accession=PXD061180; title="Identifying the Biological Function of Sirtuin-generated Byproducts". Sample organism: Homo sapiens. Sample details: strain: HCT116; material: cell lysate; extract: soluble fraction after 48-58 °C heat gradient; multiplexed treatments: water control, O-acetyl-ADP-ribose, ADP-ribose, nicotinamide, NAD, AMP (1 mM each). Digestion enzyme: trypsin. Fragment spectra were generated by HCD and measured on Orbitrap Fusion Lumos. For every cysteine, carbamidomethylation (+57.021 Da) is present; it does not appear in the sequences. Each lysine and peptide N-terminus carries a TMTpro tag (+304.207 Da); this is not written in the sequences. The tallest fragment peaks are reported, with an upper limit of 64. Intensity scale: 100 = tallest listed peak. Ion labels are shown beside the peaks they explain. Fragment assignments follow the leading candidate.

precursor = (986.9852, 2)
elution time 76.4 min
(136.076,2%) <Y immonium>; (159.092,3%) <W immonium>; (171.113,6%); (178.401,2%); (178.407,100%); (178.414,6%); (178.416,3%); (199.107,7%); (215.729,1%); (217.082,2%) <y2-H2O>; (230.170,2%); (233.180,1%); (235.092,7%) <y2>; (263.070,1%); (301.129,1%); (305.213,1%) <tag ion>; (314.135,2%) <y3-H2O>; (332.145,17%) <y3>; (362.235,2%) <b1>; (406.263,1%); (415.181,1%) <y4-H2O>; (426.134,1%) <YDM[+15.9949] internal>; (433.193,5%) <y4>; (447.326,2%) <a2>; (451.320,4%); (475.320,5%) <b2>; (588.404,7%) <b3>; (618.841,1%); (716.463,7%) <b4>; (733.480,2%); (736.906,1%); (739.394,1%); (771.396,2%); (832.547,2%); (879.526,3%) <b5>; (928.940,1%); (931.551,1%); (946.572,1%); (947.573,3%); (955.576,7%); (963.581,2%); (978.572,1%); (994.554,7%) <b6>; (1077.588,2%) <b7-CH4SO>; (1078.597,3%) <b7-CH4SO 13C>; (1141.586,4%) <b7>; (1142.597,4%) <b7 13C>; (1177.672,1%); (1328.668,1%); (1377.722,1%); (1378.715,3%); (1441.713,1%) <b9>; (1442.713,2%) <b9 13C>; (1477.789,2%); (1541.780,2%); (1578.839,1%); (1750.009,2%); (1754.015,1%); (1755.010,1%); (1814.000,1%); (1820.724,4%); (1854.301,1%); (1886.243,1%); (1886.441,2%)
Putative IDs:
* GILQYDM[+15.9949]WNVTPTD (98%)
Modified residues: oxidation on M7; Mass error: -0.7 ppm; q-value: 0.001; From protein: Ribonucleoside-diphosphate reductase large subunit (RRM1, P23921); Position in protein: 564-577; Organism: Homo sapiens; Observed mass: 1971.956 Da; Residues whose order the peaks leave open: W8-N9, T13-D14